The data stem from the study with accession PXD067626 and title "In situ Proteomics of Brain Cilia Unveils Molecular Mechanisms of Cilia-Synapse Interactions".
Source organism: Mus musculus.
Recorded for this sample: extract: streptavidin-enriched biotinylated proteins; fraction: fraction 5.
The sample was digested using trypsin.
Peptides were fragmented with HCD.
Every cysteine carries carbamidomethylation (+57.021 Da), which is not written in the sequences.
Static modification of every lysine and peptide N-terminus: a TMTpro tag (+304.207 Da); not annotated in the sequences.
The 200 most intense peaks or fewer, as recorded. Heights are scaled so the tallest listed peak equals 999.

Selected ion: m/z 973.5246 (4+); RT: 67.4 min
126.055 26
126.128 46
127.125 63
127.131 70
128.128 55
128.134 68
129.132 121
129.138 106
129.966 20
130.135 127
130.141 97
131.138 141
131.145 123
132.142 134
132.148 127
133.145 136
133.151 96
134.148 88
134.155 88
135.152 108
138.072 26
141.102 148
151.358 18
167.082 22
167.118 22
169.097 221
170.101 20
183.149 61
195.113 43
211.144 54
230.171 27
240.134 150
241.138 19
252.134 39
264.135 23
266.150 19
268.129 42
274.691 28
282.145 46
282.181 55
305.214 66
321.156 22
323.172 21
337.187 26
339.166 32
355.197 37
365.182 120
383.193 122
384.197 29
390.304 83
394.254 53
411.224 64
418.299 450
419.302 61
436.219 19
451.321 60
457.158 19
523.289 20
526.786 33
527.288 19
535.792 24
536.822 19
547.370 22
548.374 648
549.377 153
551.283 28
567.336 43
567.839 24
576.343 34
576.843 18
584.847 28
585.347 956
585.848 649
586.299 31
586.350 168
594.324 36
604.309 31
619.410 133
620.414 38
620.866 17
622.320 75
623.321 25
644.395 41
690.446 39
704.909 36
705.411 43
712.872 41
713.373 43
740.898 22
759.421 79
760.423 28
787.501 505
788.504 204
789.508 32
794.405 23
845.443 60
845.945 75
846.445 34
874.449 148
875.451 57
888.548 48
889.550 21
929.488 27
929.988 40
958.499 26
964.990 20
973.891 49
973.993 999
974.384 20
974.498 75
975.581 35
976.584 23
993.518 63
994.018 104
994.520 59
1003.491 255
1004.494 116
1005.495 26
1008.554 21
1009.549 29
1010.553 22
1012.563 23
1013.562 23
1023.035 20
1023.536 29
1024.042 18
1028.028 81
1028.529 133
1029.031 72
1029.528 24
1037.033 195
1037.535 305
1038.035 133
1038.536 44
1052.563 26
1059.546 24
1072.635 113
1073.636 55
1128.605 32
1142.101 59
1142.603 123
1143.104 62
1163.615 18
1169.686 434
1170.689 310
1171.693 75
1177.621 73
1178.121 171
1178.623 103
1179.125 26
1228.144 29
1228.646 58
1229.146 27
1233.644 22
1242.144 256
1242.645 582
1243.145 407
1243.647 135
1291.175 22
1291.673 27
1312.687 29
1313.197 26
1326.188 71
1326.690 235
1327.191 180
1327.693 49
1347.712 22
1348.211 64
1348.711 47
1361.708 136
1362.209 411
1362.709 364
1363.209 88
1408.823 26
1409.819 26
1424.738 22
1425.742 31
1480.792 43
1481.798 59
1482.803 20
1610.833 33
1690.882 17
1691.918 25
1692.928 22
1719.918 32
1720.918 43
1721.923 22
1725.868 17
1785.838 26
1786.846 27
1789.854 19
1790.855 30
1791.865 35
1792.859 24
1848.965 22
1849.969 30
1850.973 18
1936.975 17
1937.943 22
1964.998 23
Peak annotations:
451.321 → y1
548.374 → y2
274.691 → y2++
619.410 → y3
690.446 → y4
787.501 → y5
394.254 → y5++
888.548 → y6
975.581 → y7
1072.635 → y8
536.822 → y8++
1169.686 → y9
585.347 → y9++
620.866 → y10++
1408.823 → y12
704.909 → y12++
418.299 → b1
644.395 → b3
759.421 → b4
874.449 → b5
1003.491 → b6
1424.738 → b10
712.872 → b10++
845.443 → b13++
929.488 → b15++
993.518 → b17++
1037.033 → b18++
1142.101 → b20++
1177.621 → b21++
1242.144 → b22++
1326.188 → b24++
1361.708 → b25++
576.343 → y9-H2O++
1008.554 → y19-H2O++
1128.605 → y22-NH3++
1028.028 → b18-H2O++
1028.529 → b18-NH3++
390.304 → a1
141.102 → int(PA-CO)
167.118 → int(PP-CO)
169.097 → int(PA)
183.149 → int(PL-CO)
195.113 → int(PP)
211.144 → int(PL)
240.134 → int(APA)
264.135 → int(PPS-H2O)
266.150 → int(PPA)
282.145 → int(PPS)
282.181 → int(PLA)
337.187 → int(PAPA)
383.193 → int(PPST)
411.224 → int(PLAE)
457.158 → int(PEDD)
551.283 → int(PPSTPA)
305.214 → tag ion
126.128 → reporter ion
127.125 → reporter ion
127.131 → reporter ion
128.128 → reporter ion
128.134 → reporter ion
129.132 → reporter ion
129.138 → reporter ion
130.135 → reporter ion
130.141 → reporter ion
131.138 → reporter ion
131.145 → reporter ion
132.142 → reporter ion
132.148 → reporter ion
133.145 → reporter ion
133.151 → reporter ion
134.148 → reporter ion
134.155 → reporter ion
135.152 → reporter ion
170.101 → int(PA) M+1
241.138 → int(APA) M+1
384.197 → int(PPST) M+1
419.302 → b1 M+1
549.377 → y2 M+1
576.843 → y9-H2O++ M+1
585.848 → y9++ M+1
586.350 → y9++ M+2
620.414 → y3 M+1
705.411 → y12++ M+1
713.373 → b10++ M+1
760.423 → b4 M+1
788.504 → y5 M+1
789.508 → y5 M+2
845.945 → b13++ M+1
846.445 → b13++ M+2
875.451 → b5 M+1
889.550 → y6 M+1
929.988 → b15++ M+1
976.584 → y7 M+1
994.018 → b17++ M+1
994.520 → b17++ M+2
1004.494 → b6 M+1
1005.495 → b6 M+2
1029.031 → b18-NH3++ M+1
1029.528 → b18-NH3++ M+2
1037.535 → b18++ M+1
1038.035 → b18++ M+2
1038.536 → b18++ M+3
1073.636 → y8 M+1
1142.603 → b20++ M+1
1143.104 → b20++ M+2
1170.689 → y9 M+1
1171.693 → y9 M+2
1178.121 → b21++ M+1
1178.623 → b21++ M+2
1179.125 → b21++ M+3
1242.645 → b22++ M+1
1243.145 → b22++ M+2
1243.647 → b22++ M+3
1362.209 → b25++ M+1
1362.709 → b25++ M+2
1363.209 → b25++ M+3
1409.819 → y12 M+1
1425.742 → b10 M+1
Sequences that fit:
1. LPEDDEPPARPPAPAGASPLAEPAAPPSTPAAPK 0.99
Theoretical neutral mass: 3890.0711 Da; Precursor error: -0.5 ppm; Bond coverage: 23 of 33; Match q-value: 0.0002; Organism: Mus musculus; Order not shown by the fragments: P2-E3, P7-R10, P11-A13, P14-A15, G16-A17, P19-L20, P23-A24